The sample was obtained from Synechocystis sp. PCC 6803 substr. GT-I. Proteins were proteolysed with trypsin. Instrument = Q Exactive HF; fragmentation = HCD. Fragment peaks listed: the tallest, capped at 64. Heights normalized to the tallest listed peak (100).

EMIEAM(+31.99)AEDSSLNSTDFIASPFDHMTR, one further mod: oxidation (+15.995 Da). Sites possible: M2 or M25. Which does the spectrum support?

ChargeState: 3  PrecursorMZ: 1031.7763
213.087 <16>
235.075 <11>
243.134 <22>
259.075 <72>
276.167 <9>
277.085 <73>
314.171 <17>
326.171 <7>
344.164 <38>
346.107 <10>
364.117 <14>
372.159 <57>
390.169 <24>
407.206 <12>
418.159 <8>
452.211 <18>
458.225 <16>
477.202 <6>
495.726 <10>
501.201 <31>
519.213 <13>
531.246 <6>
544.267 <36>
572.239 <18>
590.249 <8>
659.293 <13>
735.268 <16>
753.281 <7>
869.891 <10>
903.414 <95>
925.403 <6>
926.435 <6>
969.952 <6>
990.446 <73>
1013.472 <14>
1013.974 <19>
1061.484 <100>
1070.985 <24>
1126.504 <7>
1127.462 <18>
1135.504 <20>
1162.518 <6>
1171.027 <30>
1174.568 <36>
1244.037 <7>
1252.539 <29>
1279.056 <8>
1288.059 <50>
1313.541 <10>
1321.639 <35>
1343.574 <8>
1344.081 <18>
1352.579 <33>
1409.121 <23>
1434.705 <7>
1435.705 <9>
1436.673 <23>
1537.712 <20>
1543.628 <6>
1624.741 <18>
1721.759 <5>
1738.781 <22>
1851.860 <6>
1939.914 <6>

Agreement with y7 at 903.414, y8 at 990.446 and y9 at 1061.484 is found for M2 but not for M25. M2 bears the modification, and the peptide is EM(+15.99)IEAM(+31.99)AEDSSLNSTDFIASPFDHMTR.

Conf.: very likely
Ions assigned:
* 213.087 = b2-CH4SO
* 235.075 = internal AM(+31.99)
* 243.134 = internal IE
* 259.075 = b2-H2O
* 276.167 = y2
* 277.085 = b2
* 314.171 = internal IEA
* 326.171 = b3-CH4SO
* 346.107 = internal EAM(+31.99)-H2O
* 364.117 = internal EAM(+31.99)
* 372.159 = b3-H2O
* 390.169 = b3
* 407.206 = y3
* 418.159 = internal NSTD
* 452.211 = y7++
* 477.202 = internal IEAM(+31.99)
* 495.726 = y8++
* 501.201 = b4-H2O
* 519.213 = b4
* 531.246 = y9++
* 544.267 = y4
* 572.239 = b5-H2O
* 590.249 = b5
* 659.293 = y5
* 735.268 = b6-H2O
* 753.281 = b6
* 869.891 = y15++
* 903.414 = y7
* 926.435 = y16++
* 969.952 = y17++
* 990.446 = y8
* 1013.472 = y18++
* 1013.974 = y18++ M+1
* 1061.484 = y9
* 1070.985 = y19++
* 1126.504 = y20-H2O++
* 1135.504 = y20++
* 1162.518 = y21-NH3++
* 1171.027 = y21++
* 1174.568 = y10
* 1244.037 = y22-NH3++
* 1252.539 = y22++
* 1279.056 = y23-H2O++
* 1288.059 = y23++
* 1321.639 = y11
* 1343.574 = y24-H2O++
* 1344.081 = y24-H2O++ M+1
* 1352.579 = y24++
* 1409.121 = y25++
* 1436.673 = y12
* 1537.712 = y13
* 1624.741 = y14
* 1721.759 = y15-NH3
* 1738.781 = y15
* 1851.860 = y16